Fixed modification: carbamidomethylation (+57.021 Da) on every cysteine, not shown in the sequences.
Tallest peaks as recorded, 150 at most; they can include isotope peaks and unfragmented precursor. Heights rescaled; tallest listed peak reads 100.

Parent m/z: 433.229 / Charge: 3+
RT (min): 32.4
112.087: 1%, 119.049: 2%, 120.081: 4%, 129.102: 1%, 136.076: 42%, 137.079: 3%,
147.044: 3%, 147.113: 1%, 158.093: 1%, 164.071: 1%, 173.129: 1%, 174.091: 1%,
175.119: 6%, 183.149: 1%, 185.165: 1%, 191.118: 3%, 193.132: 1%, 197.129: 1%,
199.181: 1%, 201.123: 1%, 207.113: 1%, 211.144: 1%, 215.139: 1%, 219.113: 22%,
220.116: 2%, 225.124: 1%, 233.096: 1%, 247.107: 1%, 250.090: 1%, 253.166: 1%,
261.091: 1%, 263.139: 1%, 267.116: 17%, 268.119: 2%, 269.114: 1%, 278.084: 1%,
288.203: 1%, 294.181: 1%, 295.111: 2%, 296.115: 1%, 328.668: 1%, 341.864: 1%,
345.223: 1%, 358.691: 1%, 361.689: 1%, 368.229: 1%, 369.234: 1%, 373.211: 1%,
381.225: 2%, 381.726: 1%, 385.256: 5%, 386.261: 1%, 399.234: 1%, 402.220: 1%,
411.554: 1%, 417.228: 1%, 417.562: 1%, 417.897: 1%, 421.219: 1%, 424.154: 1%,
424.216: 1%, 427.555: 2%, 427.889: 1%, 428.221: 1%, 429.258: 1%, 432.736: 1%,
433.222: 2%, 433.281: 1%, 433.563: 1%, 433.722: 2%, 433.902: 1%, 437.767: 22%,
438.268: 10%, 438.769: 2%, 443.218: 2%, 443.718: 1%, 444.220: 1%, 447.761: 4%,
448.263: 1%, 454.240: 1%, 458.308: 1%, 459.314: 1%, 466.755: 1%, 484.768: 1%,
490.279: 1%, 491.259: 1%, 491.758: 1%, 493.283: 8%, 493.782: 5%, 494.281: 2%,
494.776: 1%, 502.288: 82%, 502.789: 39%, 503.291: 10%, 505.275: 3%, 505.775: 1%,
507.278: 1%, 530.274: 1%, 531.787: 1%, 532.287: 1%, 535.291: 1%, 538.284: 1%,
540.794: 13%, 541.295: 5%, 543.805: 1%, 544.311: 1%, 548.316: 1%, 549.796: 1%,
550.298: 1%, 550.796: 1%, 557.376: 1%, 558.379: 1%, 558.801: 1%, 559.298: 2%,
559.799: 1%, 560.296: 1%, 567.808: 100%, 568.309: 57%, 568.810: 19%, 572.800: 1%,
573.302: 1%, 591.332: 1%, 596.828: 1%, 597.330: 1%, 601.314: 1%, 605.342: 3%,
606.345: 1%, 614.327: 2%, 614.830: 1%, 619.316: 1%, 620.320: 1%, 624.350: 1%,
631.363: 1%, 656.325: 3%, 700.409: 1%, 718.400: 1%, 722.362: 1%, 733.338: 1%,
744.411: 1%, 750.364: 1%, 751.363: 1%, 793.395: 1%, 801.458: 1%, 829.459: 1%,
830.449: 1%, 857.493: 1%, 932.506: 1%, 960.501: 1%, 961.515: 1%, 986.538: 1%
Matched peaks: y9^2 at 567.81; y8^2 at 502.29; y9^2 13C at 568.31; imm Y at 136.08; y8^2 13C at 502.79; y7^2 at 437.77; y9^2 13C2 at 568.81; a2 at 267.12; y7^2 13C at 438.27; y8^2 13C2 at 503.29; y8-H2O^2 at 493.28; y1 at 175.12; y8-H2O^2 13C at 493.78; y3 at 385.26; y5 at 605.34; imm Y 13C at 137.08; y9-NH3^2 at 559.30; b2 at 295.11; y7^2 13C2 at 438.77; a2 13C at 268.12; y6^2 at 381.23; y8-H2O^2 13C2 at 494.28; parent-NH3^3 at 427.56; PL-CO internal at 183.15; y9-H2O^2 at 558.80; y9-NH3^2 13C at 559.80; y3-NH3 at 368.23; b6 at 750.36; parent-NH3^3 13C at 427.89; ME internal at 261.09; y5 13C at 606.35; y3^2 at 193.13; PL internal at 211.14; y6-NH3 at 744.41; y3 13C at 386.26; y2 at 288.20; y4 at 548.32; ELR internal at 399.23; y1-NH3 at 158.09; y9-NH3^2 13C2 at 560.30; y7-NH3^2 at 429.26; y7-NH3 at 857.49; MELR internal at 530.27; parent-NH3^3 13C2 at 428.22; y6^2 13C at 381.73; ME-CO internal at 233.10; b6 13C at 751.36; y3-NH3 13C at 369.23; a6 at 722.36; b6-NH3 at 733.34; imm R-NH3 at 112.09; b3 at 424.15; b2 13C at 296.12; LRGY internal at 490.28; y8-NH3 at 986.54
Sequence: YMELRGYPLR (confidence 99%)
Formula: C59H92N16O15S
Explained intensity: 80%
Backbone bonds with an ion: 9 of 9
Residues the ladder does not order: none

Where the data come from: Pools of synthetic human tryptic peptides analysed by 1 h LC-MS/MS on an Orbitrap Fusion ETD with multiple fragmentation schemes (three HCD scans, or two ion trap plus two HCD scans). Sample conditions: run type: standard. For these spectra the fragmentation method was HCD. The sample consists of synthetic peptides.